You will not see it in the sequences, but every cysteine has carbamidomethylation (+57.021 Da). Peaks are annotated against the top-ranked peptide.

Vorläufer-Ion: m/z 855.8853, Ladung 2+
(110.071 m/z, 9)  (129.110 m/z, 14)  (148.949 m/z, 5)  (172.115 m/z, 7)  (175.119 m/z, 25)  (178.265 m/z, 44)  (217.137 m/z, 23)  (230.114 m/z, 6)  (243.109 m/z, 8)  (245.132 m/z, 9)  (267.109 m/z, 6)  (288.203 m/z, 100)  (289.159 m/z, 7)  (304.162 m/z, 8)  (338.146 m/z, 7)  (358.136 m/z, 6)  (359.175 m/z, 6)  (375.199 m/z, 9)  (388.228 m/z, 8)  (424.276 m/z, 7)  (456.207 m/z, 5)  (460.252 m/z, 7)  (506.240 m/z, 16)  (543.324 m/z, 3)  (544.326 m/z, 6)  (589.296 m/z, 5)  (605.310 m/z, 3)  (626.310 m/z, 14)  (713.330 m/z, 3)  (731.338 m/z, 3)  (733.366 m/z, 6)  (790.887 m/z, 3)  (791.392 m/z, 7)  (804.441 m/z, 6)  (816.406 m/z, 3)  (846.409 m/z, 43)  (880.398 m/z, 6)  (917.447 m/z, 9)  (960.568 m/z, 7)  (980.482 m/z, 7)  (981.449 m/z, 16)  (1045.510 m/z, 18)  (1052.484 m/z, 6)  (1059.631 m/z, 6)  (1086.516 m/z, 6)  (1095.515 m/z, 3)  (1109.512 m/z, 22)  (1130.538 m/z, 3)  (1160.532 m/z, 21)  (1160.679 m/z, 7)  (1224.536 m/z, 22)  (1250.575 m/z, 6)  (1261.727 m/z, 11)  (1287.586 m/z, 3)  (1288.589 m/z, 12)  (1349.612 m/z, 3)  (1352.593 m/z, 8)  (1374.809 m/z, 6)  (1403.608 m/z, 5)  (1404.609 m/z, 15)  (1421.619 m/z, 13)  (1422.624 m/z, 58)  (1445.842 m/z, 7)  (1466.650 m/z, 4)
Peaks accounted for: y1 at 175.12, a2 at 217.14, y10 at 1109.51, y11 at 1224.54, y11-CH4SO at 1160.53, y10-CH4SO at 1045.51, y4 at 506.24, y8 at 981.45, y12-CH4SO at 1288.59, y8-CH4SO at 917.45, b2 at 245.13, y3 at 375.20, y12 at 1352.59, y2 at 304.16, y9 at 1052.48, y6 at 733.37, b3 at 359.18, internal NQN(deam) at 358.14, y7 at 880.40, internal GAT at 230.11, y13 at 1466.65, y7-CH4SO at 816.41, y5 at 605.31
Interpretation: MLNQN(deam)GATM(ox)QVMAER
Assignment confidence: very strong
Theoretical neutral mass: 1709.7535 Da | Explained intensity: 35% | Bonds covered: 13 of 14 | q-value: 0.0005 | Protein: Ribosome maturation factor RimP (rimP, Q2KDZ2) | Protein's organism: Rhizobium etli | Neutral mass: 1709.756 Da | Order not fixed by the main ion series: M1-L2

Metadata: organism=Rhizobium etli CFN 42. Experimental condition: strain: CFN42; material: free-living cells; setting: free-living culture; time: 6 h growth; medium: minimal medium with ammonium chloride and succinate. Proteins were proteolysed with trypsin. Instrument used: LTQ. Fragmentation used: HCD.